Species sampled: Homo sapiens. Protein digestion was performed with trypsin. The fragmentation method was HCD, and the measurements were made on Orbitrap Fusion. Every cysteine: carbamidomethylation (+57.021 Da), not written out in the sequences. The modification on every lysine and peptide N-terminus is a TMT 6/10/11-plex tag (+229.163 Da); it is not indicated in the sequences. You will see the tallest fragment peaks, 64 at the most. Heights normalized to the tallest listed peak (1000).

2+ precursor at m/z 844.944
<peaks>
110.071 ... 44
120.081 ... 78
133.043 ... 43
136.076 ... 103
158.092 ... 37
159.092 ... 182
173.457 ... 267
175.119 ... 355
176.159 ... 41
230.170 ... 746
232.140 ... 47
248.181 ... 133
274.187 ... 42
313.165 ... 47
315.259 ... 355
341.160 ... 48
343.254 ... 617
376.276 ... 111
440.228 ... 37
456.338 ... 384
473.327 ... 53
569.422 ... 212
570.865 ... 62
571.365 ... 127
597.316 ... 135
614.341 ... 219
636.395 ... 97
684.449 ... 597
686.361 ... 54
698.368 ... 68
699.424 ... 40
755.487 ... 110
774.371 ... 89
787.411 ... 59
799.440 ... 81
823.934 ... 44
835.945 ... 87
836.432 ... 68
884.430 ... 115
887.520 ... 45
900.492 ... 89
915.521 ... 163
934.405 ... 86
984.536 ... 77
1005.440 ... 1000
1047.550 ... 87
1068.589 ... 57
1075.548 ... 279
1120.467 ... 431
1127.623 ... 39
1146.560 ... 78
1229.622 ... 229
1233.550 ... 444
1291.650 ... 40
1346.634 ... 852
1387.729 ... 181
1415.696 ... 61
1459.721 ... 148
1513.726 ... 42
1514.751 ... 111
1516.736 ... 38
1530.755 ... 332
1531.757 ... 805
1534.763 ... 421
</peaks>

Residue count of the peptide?
The peptide is 12 residues long.

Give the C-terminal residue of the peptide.
R (arginine).

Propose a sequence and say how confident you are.
ILLN[Deamidated]ACCPGWVR
Conf.: 0.99
Lower-ranked matches: -

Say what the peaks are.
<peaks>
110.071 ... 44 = ?
120.081 ... 78 = ?
133.043 ... 43 = imm. C(cam)
136.076 ... 103 = ?
158.092 ... 37 = y1-NH3
159.092 ... 182 = imm. W
173.457 ... 267 = ?
175.119 ... 355 = y1
176.159 ... 41 = ?
230.170 ... 746 = tag ion
232.140 ... 47 = ?
248.181 ... 133 = ?
274.187 ... 42 = y2
313.165 ... 47 = ?
315.259 ... 355 = a1
341.160 ... 48 = PGW internal
343.254 ... 617 = b1
376.276 ... 111 = ?
440.228 ... 37 = PGWV internal
456.338 ... 384 = b2
473.327 ... 53 = ?
569.422 ... 212 = b3
570.865 ... 62 = ?
571.365 ... 127 = ?
597.316 ... 135 = y5-NH3
614.341 ... 219 = y5
636.395 ... 97 = ?
684.449 ... 597 = b4
686.361 ... 54 = ?
698.368 ... 68 = ?
699.424 ... 40 = ?
755.487 ... 110 = b5
774.371 ... 89 = y6
787.411 ... 59 = ?
799.440 ... 81 = ?
823.934 ... 44 = ?
835.945 ... 87 = prec-H2O++
836.432 ... 68 = prec-NH3++
884.430 ... 115 = ?
887.520 ... 45 = a6
900.492 ... 89 = ?
915.521 ... 163 = b6
934.405 ... 86 = y7
984.536 ... 77 = ?
1005.440 ... 1000 = y8
1047.550 ... 87 = a7
1068.589 ... 57 = ?
1075.548 ... 279 = b7
1120.467 ... 431 = y9
1127.623 ... 39 = ?
1146.560 ... 78 = ?
1229.622 ... 229 = b9
1233.550 ... 444 = y10
1291.650 ... 40 = ?
1346.634 ... 852 = y11
1387.729 ... 181 = ?
1415.696 ... 61 = b10
1459.721 ... 148 = ?
1513.726 ... 42 = ?
1514.751 ... 111 = ?
1516.736 ... 38 = ?
1530.755 ... 332 = ?
1531.757 ... 805 = ?
1534.763 ... 421 = ?
</peaks>

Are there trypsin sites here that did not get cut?
Zero.

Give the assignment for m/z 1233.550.
m/z 1233.550 = y10; the last 10 residues (LNACCPGWVR), charge 1+.